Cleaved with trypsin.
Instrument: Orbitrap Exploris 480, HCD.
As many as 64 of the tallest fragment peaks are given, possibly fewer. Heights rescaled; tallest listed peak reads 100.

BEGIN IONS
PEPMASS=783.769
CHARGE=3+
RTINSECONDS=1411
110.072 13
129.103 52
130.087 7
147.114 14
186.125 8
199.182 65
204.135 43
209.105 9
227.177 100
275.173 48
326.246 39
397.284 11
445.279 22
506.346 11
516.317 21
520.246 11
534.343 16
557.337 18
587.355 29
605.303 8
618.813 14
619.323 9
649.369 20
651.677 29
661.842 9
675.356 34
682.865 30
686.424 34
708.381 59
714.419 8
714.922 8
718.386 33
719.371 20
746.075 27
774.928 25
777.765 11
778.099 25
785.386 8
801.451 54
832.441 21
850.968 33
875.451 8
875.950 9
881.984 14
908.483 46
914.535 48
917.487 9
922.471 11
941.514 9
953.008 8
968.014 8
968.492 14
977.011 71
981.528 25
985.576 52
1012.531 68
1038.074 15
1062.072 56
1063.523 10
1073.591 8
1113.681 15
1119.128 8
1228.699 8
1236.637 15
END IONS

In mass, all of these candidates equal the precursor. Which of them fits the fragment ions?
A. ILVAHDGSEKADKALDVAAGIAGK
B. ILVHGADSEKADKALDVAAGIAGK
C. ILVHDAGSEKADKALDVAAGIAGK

A
b and y ions matched to peaks: 36 for A, 31 for B and 33 for C.

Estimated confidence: confident
Peak assignments:
- 147.114: y1
- 204.135: y2
- 275.173: y3
- 445.279: y5
- 516.317: y6
- 587.355: y7
- 686.424: y8
- 801.451: y9
- 914.535: y10
- 985.576: y11
- 557.337: y12²⁺
- 1228.699: y13
- 714.419: y15²⁺
- 850.968: y18²⁺
- 908.483: y19²⁺
- 977.011: y20²⁺
- 1012.531: y21²⁺
- 675.356: y21³⁺
- 1062.072: y22²⁺
- 708.381: y22³⁺
- 746.075: y23³⁺
- 227.177: b2
- 326.246: b3
- 397.284: b4
- 534.343: b5
- 649.369: b6
- 922.471: b9
- 1236.637: b12
- 618.813: b12²⁺
- 682.865: b13²⁺
- 718.386: b14²⁺
- 774.928: b15²⁺
- 832.441: b16²⁺
- 881.984: b17²⁺
- 917.487: b18²⁺
- 953.008: b19²⁺
- 981.528: b20²⁺
- 1038.074: b21²⁺
- 1073.591: b22²⁺
- 129.103: y1-H2O
- 130.087: y1-NH3
- 186.125: y2-H2O
- 968.014: y20-H2O²⁺
- 968.492: y20-NH3²⁺
- 199.182: a2
- 506.346: a5
- 777.765: prec-H2O³⁺
- 778.099: prec-NH3³⁺
- 209.105: internal AH
- 110.072: imm(H)
- 714.922: y15²⁺ 13C